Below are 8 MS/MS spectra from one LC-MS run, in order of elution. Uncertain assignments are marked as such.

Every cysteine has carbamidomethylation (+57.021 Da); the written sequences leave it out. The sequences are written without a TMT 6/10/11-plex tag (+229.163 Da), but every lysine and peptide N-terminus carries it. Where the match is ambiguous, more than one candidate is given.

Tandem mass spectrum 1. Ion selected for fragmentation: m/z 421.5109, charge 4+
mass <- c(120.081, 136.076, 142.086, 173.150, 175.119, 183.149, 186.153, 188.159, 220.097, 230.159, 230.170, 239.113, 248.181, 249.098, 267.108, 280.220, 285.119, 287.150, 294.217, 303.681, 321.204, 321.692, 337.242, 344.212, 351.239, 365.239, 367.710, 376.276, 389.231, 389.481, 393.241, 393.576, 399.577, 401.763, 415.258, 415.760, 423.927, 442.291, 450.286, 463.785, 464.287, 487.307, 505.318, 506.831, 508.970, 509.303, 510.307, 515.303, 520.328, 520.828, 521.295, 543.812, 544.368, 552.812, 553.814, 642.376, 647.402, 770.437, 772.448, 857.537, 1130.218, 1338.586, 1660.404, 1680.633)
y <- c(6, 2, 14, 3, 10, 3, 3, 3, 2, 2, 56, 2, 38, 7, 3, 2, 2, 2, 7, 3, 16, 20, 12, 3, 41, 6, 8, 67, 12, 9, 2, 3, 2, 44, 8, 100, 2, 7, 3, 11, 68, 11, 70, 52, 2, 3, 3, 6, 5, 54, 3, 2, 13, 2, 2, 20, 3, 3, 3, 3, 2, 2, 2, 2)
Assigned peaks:
y1 +K 376.28
y2 +E 505.32
y3 +H 642.38
y3^2 321.69
b1^2 +K 294.22
b2^2 +N 351.24
b3^2 +E 415.76
b4^2 +P 464.29
b5^2 +L 520.83
b6^3 +H 393.24
y2-H2O 487.31
internal HE-CO 239.11
internal HE-H2O 249.10
internal HE 267.11
whole tag 230.17
b6^3 isotope 393.58
Top hit: KNEPLHEK as its M+1 isotope
Est. probability: 0.99
Monoisotopic mass: 1681.0131 Da
Taxon: Homo sapiens

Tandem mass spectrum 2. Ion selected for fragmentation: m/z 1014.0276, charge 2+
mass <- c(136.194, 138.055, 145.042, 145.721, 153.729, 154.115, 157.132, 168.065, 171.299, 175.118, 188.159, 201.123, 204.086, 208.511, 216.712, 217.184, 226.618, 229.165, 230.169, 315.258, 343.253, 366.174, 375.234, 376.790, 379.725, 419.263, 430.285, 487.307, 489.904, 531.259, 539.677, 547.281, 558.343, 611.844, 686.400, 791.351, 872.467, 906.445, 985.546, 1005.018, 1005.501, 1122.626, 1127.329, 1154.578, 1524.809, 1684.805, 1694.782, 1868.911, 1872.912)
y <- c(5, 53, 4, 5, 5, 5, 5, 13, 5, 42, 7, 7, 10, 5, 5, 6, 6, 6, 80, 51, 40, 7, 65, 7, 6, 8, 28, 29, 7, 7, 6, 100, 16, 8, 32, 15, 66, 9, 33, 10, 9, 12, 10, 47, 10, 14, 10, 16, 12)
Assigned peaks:
y1 +R 175.12
y3 +SI 375.23
y5 +GD 547.28
y7 +ED 791.35
y10 +LHI 1154.58
b1 +L 343.25
b2 +S 430.29
b3 +G 487.31
b4 +A 558.34
b5 +Q 686.40
b7 +AD 872.47
b8 +L 985.55
a1 315.26
internal SI 201.12
internal DLH 366.17
whole tag 230.17
Top hit: LSGAQADLHIEDGDSIR as its M+1 isotope
Est. probability: 0.99
Monoisotopic mass: 2025.0330 Da
Taxon: Homo sapiens

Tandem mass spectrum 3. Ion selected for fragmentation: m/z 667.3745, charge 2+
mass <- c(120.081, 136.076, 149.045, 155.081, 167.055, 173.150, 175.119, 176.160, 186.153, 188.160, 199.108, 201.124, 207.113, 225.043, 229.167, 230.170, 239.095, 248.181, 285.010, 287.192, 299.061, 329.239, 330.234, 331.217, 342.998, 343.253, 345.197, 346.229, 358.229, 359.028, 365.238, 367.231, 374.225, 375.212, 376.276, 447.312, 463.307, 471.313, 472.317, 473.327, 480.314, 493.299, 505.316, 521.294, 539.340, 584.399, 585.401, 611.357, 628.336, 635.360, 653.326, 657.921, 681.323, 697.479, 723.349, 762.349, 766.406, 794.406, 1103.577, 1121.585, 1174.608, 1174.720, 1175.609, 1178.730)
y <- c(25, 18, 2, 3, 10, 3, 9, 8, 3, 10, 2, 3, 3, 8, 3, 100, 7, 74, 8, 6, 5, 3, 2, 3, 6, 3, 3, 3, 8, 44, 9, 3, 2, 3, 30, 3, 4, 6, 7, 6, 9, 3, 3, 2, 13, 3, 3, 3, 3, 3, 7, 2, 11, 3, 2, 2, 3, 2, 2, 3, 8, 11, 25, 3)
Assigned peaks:
y1 +K 376.28
y2 +Y 539.34
b1 +G 287.19
b2 +S 374.23
b3 +F 521.29
b4 +C 681.32
b5 +I 794.41
a2 346.23
a3 493.30
a4 653.33
immonium F 120.08
immonium Y 136.08
whole tag 230.17
Top hit: GSFCIYK as its M+1 isotope
Est. probability: 0.70

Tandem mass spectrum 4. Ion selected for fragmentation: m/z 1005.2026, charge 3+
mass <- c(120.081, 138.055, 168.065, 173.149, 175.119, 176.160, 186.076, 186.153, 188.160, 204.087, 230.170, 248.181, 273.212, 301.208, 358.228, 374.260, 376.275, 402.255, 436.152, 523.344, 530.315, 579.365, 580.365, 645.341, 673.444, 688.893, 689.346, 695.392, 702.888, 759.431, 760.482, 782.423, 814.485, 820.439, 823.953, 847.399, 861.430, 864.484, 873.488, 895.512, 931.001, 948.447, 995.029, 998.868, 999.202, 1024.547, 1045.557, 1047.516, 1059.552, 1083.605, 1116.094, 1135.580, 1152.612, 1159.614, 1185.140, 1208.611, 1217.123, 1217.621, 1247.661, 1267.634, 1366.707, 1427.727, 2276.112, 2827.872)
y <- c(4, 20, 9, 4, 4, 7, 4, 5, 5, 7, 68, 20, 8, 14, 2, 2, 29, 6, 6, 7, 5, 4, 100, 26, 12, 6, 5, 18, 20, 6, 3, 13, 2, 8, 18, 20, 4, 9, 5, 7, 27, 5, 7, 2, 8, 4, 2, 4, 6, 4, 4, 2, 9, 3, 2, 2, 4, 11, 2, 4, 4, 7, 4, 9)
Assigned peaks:
y1 +K 376.28
y2 +F 523.34
y3 +G 580.37
y4 +N(deam) 695.39
y5 +S 782.42
y6 +L 895.51
y7 +E 1024.55
y8 +Q 1152.61
y9 +D 1267.63
y10 +V 1366.71
y15^2 1083.61
b1 +A 301.21
b2 +T 402.26
b3 +Q 530.32
b4 +D 645.34
b6 +SD 847.40
b7 +T 948.45
b8 +V 1047.52
b9^2 +K 702.89
b10^2 +L 759.43
b11^2 +E 823.95
b12^2 +V 873.49
b13^2 +D 931.00
b14^2 +Q 995.03
b15^2 +E 1059.55
b16^2 +L 1116.09
b17^2 +S 1159.61
b18^2 +N(deam) 1217.12
y8-NH3 1135.58
b12-H2O^2 864.48
b18-NH3^2 1208.61
a1 273.21
a2 374.26
p-H2O^3 998.87
p-NH3^3 999.20
immonium F 120.08
whole tag 230.17
b18^2 isotope 1217.62
Top hit: ATQDSDTVKLEVDQELSN(deam)GFK as its M+1 isotope
Est. probability: 0.90
Monoisotopic mass: 3011.5908 Da
Taxon: Homo sapiens

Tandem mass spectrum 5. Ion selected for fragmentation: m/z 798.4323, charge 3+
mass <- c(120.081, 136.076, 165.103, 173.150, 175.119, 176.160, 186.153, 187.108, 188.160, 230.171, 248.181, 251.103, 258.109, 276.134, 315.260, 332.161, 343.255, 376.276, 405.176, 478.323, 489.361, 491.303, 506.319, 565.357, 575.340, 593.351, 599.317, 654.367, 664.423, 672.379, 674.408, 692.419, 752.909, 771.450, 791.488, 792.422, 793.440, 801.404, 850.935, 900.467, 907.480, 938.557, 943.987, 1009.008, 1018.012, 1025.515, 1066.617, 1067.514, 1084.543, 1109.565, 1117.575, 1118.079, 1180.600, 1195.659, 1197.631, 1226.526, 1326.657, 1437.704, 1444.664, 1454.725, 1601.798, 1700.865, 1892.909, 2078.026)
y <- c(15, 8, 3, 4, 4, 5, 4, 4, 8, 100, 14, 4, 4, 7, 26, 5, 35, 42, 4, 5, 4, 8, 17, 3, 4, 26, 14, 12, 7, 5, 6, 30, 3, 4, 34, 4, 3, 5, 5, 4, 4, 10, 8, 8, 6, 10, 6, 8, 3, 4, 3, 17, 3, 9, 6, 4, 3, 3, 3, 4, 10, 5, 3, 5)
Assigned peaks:
y1 +K 376.28
y2 +D 491.30
y3 +Y 654.37
y6 +CNR 1084.54
y7 +I 1197.63
y7^2 599.32
y9 +QE 1454.73
y10 +F 1601.80
y10^2 801.40
y11 +V 1700.87
y11^2 850.94
y12^2 +V 900.47
y13^2 +S 943.99
y14^2 +Y 1025.52
b1 +L 343.26
b2 +Y 506.32
b3 +S 593.35
b4 +V 692.42
b5 +V 791.49
b6 +F 938.56
b7 +Q 1066.62
b8 +E 1195.66
b14^2 1009.01
y4-NH3 793.44
y5-NH3 907.48
y6-NH3 1067.51
y7-NH3 1180.60
y9-NH3 1437.70
b3-H2O 575.34
b4-H2O 674.41
a1 315.26
a2 478.32
a3 565.36
a4 664.42
p-NH3^3 792.42
internal SV 187.11
internal YS 251.10
internal QE 258.11
internal FQ 276.13
internal FQE 405.18
immonium F 120.08
immonium Y 136.08
whole tag 230.17
Top hit: LYSVVFQEICNRYDK as its M+1 isotope
Est. probability: 0.99
Monoisotopic mass: 2391.2662 Da
Taxon: Homo sapiens

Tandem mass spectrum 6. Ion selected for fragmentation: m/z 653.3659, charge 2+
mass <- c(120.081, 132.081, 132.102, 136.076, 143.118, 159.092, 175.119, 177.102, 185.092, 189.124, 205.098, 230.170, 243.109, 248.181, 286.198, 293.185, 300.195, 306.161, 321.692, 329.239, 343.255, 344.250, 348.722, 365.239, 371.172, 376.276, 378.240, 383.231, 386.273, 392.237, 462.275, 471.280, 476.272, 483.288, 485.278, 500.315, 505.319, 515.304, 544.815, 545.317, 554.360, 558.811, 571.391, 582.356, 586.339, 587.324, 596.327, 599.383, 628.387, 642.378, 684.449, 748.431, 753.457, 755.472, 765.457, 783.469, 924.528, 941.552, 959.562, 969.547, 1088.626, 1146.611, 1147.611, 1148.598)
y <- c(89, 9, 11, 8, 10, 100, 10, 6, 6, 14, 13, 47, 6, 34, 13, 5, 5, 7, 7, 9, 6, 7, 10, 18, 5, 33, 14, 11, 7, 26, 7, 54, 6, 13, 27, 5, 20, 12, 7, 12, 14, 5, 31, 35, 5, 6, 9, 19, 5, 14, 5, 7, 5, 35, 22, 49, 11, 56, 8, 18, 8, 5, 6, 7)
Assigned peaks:
y1 +L 132.10
y2 +G 189.12
b1 +R 386.27
b3 +GG 500.32
b4 +V 599.38
b5^2 +P 348.72
b6 +S 783.47
b6^2 392.24
b7 +W 969.55
b7^2 485.28
b8^2 +F 558.81
b9^2 +G 587.32
b3-NH3 483.29
b4-NH3 582.36
b6-H2O 765.46
b6-H2O^2 383.23
b7-H2O^2 476.27
a4 571.39
a6 755.47
a7 941.55
internal FG-CO 177.10
internal PS 185.09
internal FG 205.10
internal PSW 371.17
immonium F 120.08
immonium W 159.09
whole tag 230.17
Top hit: RGGVPSWFGL as its M+1 isotope
Est. probability: 0.90
Monoisotopic mass: 1303.7240 Da
Taxon: Homo sapiens

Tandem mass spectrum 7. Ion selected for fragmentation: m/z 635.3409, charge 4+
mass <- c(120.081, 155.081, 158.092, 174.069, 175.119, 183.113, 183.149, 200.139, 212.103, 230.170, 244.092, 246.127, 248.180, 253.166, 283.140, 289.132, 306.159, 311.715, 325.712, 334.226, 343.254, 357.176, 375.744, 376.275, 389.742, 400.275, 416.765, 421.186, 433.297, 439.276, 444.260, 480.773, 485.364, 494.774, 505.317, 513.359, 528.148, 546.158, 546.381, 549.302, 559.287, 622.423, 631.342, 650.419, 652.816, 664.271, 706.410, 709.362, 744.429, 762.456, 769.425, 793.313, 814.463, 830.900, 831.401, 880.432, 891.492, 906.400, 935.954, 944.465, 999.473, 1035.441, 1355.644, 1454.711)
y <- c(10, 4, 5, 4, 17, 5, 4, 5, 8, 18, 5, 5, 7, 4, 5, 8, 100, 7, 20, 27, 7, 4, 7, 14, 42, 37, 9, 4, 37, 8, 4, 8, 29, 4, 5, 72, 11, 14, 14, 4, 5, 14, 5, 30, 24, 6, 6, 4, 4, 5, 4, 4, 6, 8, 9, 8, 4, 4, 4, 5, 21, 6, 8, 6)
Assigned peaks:
y1 +R 175.12
y2 +M 306.16
y3 +D 421.19
y5 +NE 664.27
y6 +E 793.31
y7 +I 906.40
y8 +E 1035.44
y10^2 +LR 652.82
y13^2 +LQD 830.90
y14^2 +V 880.43
y15^2 +Q 944.47
b1 +L 343.25
b2 +G 400.28
b3 +L 513.36
b4 +H 650.42
b4^2 325.71
b5^2 +Q 389.74
b6^2 +V 439.28
y1-NH3 158.09
y2-NH3 289.13
y15-NH3^2 935.95
a3 485.36
a4 622.42
internal QD 244.09
internal LQD 357.18
whole tag 230.17
y13^2 isotope 831.40
Top hit: LGLHQVLQDLREIENEDMR as its M+1 isotope
Est. probability: 0.99
Monoisotopic mass: 2536.3271 Da
Taxon: Homo sapiens

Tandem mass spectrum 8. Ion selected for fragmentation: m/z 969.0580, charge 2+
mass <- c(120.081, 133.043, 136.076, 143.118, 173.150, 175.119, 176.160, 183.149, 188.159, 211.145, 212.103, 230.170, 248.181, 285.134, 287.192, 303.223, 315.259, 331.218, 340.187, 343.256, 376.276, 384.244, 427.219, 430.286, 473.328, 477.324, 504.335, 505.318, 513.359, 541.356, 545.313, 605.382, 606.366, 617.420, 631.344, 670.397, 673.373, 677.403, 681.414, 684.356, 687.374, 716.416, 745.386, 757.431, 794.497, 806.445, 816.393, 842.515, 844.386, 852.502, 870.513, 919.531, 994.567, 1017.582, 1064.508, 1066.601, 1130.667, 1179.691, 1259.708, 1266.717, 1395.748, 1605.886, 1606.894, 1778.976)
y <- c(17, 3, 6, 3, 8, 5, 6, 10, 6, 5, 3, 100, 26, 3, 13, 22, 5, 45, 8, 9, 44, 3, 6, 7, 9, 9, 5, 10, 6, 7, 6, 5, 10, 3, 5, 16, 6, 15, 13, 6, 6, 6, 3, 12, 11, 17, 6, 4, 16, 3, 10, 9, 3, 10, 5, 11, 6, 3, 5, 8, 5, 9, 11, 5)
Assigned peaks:
y1 +K 376.28
y2 +E 505.32
y3 +T 606.37
y4 +A 677.40
y5 +E 806.45
y6 +I 919.53
y7 +F 1066.60
y8 +L 1179.69
y9 +S 1266.72
y10 +E 1395.75
y12 +PI 1605.89
b1 +T 331.22
b3 +PI 541.36
b4 +E 670.40
b5 +S 757.43
b6 +L 870.51
b7 +F 1017.58
b8 +I 1130.67
b9 +E 1259.71
b6-H2O 852.50
a1 303.22
a3 513.36
a6 842.52
internal PI-CO 183.15
internal PI 211.15
internal PIE 340.19
internal PIES 427.22
internal PIESLF 687.37
immonium F 120.08
whole tag 230.17
y12 isotope 1606.89
Top hit: TPIESLFIEATEK as its M+1 isotope
Est. probability: 0.99
Monoisotopic mass: 1935.0970 Da
Taxon: Homo sapiens

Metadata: The sample comes from Homo sapiens. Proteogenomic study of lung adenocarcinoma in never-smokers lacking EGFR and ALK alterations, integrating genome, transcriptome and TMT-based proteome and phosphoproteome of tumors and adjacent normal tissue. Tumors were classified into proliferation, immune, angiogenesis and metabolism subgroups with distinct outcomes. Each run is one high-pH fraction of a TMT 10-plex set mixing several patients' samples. Experimental condition: material: lung tissue; clinical group: never-smoker lung adenocarcinoma without EGFR or ALK alteration; extract: tryptic peptides, high-pH reversed-phase fraction, global proteome; fraction: 21. The digestion used trypsin. Mass spectrometer Q Exactive, fragmentation HCD.